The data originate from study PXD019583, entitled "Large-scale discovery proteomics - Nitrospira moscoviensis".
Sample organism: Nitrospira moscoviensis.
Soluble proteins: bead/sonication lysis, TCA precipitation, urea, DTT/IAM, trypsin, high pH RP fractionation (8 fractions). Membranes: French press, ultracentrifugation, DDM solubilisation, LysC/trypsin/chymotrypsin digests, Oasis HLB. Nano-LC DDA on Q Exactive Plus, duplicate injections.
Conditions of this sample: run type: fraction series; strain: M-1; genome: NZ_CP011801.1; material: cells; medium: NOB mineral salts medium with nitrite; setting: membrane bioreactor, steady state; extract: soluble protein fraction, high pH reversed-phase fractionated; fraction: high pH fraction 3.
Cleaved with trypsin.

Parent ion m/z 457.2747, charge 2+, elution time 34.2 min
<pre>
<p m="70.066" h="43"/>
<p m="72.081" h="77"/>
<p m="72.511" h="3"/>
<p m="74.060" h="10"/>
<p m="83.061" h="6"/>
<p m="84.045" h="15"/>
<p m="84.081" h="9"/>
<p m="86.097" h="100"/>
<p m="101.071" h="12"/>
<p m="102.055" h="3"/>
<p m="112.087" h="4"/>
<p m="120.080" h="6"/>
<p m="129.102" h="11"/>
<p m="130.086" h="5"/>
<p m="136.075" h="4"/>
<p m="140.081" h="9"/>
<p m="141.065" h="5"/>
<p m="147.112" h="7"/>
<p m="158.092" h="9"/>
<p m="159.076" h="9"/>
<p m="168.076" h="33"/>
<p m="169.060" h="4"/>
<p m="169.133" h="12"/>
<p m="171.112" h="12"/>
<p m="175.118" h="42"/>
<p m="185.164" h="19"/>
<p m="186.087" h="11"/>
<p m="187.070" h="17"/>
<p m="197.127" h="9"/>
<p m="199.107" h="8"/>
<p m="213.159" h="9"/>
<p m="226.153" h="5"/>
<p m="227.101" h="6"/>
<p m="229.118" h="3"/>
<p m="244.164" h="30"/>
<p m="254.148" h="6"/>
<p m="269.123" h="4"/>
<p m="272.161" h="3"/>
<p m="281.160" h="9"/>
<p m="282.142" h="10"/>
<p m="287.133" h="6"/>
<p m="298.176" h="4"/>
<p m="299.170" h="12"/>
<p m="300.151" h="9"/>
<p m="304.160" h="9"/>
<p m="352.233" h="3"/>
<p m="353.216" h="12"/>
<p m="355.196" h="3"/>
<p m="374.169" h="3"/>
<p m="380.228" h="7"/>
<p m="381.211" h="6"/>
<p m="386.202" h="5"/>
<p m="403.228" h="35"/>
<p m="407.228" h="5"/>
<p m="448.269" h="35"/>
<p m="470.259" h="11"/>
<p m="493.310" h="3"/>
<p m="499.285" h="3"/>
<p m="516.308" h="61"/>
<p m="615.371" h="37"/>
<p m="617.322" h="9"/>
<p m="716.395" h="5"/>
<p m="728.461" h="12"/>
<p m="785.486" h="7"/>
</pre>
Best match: QGLVIVER
Match probability: 0.99
Chemical formula: C40H72N12O12; Matched intensity: 68%; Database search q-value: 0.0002; Organism: Nitrospira moscoviensis; Neutral mass: 912.535 Da; Order not fixed by the main ion series: none
Assigned peaks:
86.097 imm L/I
72.081 imm V
516.308 y4
175.118 y1
615.371 y5
403.228 y3
448.269 precursor-H2O++
168.076 b2-H2O
185.164 internal-LV-CO
84.045 imm E-H2O
101.071 a1
728.461 y6
299.170 b3
171.112 internal-GL
186.087 b2
282.142 b3-NH3
304.160 y2
213.159 internal-LV
281.160 b3-H2O
158.092 a2
785.486 y7
380.228 b4-H2O
381.211 b4-NH3
287.133 y2-NH3
386.202 y3-NH3
169.060 b2-NH3
112.087 imm R-NH3
493.310 b5-H2O
499.285 y4-NH3
229.118 internal-VE
102.055 imm E
Another precursor seems to contribute: TPVFPEPK (2+, m/z 457.75): y1 147.112, b2 199.107, y2 244.164, b3 298.176, y4 470.259, y5 617.322, y6 716.395